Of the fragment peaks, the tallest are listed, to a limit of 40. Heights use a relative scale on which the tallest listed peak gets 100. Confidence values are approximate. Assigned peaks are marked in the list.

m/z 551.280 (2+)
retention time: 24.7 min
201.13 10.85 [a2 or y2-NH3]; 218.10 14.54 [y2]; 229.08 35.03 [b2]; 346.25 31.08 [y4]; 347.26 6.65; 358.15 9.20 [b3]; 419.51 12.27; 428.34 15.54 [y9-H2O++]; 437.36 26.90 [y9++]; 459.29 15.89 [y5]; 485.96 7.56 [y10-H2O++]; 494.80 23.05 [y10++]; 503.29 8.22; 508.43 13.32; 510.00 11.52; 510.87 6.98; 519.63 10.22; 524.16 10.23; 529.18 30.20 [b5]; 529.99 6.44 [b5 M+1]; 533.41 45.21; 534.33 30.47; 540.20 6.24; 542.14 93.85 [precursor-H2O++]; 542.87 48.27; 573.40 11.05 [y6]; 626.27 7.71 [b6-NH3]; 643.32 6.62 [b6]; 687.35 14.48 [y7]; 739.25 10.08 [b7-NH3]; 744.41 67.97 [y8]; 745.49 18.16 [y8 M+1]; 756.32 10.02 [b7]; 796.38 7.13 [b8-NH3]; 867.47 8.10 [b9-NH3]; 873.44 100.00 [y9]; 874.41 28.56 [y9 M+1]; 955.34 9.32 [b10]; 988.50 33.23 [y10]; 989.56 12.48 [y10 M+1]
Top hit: IDEGNNLGAAK, firm, 99%
Mods: none | Explained intensity: 76% | Stretches of unproven order: G8-A9

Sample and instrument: The material is from Clostridioides difficile 050-P50-2011. Protein digestion was performed with trypsin. The peptide ions were fragmented by CID; the mass spectrometer was LTQ Orbitrap Elite. Expect fragment mass errors of up to 0.5 m/z.